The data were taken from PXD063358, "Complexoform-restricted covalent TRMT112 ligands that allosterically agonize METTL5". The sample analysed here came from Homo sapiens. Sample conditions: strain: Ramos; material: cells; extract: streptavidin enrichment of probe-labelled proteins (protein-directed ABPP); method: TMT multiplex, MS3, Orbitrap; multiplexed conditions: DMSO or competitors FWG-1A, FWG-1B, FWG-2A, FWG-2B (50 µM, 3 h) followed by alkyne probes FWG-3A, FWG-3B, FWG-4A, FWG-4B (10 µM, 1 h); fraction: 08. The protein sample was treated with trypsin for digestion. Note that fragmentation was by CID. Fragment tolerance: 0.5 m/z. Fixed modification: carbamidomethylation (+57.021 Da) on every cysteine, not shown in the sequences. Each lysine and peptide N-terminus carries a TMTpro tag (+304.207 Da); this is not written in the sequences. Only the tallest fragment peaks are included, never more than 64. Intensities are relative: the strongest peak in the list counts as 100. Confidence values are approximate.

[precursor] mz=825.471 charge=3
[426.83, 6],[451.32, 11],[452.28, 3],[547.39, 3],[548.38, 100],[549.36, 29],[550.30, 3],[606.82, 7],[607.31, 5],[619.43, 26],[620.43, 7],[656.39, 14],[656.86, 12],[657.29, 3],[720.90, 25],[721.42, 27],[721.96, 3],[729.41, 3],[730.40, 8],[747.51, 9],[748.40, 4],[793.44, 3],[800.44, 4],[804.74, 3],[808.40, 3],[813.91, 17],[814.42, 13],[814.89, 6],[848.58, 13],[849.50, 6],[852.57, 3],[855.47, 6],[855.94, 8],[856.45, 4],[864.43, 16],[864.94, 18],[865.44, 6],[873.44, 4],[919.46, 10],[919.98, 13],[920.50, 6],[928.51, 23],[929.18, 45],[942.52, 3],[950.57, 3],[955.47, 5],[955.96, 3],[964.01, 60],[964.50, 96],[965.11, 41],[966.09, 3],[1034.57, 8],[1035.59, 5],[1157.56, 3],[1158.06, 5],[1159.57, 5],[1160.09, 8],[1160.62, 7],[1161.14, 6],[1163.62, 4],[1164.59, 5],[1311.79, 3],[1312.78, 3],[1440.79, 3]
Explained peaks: y(2)+ at 548.38 | b(12)++ at 964.50 | y(2)+ 13C at 549.36 | y(3)+ at 619.43 | b(8)++ at 720.90 | b(11)++ at 928.51 | b(10)++ at 864.94 | b(9)++ at 813.91 | b(7)++ at 656.39 | y(5)+ at 848.58 | y(1)+ at 451.32 | b(11)-H2O++ at 919.46 | y(4)+ at 747.51 | y(6)+ at 1034.57 | y(3)+ 13C at 620.43 | b(6)++ at 606.82 | y(5)+ 13C at 849.50 | b(2)++ at 426.83 | y(6)+ 13C at 1035.59 | y(7)+ at 1163.62 | y(4)+ 13C at 748.40 | b(7)+ at 1311.79 | y(1)+ 13C at 452.28 | b(8)+ at 1440.79 | b(2)+ at 852.57 | b(7)+ 13C at 1312.78
Proposed peptide: KDSSSVVEWTQAPK
Posterior probability: 99%
PTMs: only the fixed ones
Theoretical neutral mass: 2473.3998 Da
Intensity explained: 55%
Backbone bonds with an ion: 9 of 13
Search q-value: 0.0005
Protein match: TBC1 domain family member 15 (TBC1D15, Q8TC07)
Position in protein: 68-81
Measured neutral mass: 2473.391 Da